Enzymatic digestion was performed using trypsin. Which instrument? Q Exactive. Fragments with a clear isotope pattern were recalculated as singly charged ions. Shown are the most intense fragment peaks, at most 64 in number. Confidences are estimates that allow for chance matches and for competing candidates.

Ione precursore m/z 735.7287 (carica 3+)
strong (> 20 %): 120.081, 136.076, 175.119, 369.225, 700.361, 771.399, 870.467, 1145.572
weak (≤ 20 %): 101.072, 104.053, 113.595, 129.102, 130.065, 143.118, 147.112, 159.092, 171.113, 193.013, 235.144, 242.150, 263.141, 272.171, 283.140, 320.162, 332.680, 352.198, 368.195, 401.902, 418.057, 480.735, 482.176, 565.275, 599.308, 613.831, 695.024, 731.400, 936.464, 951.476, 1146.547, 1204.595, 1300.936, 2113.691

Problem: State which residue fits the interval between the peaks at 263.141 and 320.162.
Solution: They sit 57.021 apart, and that matches glycine (G) (residue mass 57.021).

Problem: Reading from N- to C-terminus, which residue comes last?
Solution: R (arginine).

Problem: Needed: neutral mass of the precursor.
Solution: Applying (m/z − 1.00728) × 3 yields 2204.164 Da.

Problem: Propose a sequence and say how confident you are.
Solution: VYGALFWNLSALVATTEPPR (99%)

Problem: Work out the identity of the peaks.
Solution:
* 120.081 = imm F
* 136.076 = imm Y
* 143.118 = int VA-CO
* 159.092 = imm W
* 171.113 = int VA
* 175.119 = y1
* 235.144 = a2
* 242.150 = int GAL
* 263.141 = b2
* 272.171 = y2
* 320.162 = b3
* 352.198 = y3-NH3
* 369.225 = y3
* 599.308 = y5
* 700.361 = y6
* 771.399 = y7
* 870.467 = y8
* 951.476 = b8
* 1204.595 = b11-H2O

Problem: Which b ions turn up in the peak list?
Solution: b2, b3 and b8.

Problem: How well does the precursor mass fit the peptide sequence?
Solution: From the calculated m/z, 735.7283, an error of +0.6 ppm follows.

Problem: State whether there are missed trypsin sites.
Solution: No site was missed.